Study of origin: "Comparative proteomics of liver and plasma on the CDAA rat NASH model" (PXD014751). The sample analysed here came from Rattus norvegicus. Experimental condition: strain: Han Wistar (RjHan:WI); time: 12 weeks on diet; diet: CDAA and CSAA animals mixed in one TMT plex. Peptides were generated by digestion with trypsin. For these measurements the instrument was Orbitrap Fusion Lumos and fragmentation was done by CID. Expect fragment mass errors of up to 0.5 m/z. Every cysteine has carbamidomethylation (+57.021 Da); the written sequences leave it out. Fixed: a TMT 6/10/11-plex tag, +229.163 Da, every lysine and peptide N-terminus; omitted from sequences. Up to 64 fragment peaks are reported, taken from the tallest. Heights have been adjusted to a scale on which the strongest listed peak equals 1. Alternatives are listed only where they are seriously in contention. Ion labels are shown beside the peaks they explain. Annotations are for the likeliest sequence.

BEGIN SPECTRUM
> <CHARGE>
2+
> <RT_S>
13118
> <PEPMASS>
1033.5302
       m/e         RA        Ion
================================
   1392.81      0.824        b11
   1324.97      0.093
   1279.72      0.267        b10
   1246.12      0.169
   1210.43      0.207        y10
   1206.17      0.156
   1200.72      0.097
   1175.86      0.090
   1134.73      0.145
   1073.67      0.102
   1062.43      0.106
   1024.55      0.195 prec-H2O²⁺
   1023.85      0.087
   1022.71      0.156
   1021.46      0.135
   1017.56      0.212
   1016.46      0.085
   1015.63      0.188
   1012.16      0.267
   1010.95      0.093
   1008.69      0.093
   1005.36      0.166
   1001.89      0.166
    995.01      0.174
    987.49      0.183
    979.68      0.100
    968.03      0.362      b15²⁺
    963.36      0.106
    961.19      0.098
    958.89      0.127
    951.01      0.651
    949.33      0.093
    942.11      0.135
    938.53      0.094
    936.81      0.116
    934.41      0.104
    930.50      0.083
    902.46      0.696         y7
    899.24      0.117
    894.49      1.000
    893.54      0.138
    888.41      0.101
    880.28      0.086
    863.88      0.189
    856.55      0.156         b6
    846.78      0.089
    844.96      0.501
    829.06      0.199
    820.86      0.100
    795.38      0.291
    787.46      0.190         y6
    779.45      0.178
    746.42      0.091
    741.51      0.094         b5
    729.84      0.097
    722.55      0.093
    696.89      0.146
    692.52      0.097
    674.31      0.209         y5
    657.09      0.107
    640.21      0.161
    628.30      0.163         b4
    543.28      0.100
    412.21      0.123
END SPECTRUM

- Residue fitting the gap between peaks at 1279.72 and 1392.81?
  The separation is 113.09, consistent with leucine or isoleucine (L/I) at residue mass 113.08.

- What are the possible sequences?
  TTPVIDGHNDLPWQML
Match confidence: very strong, 99%

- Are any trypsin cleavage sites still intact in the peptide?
  Missed cleavages: none.

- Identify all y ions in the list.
  y5, y6, y7 and y10.

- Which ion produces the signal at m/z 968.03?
  The m/z 968.03 peak is b15²⁺, meaning the first 15 residues (TTPVIDGHNDLPWQM), charge 2+.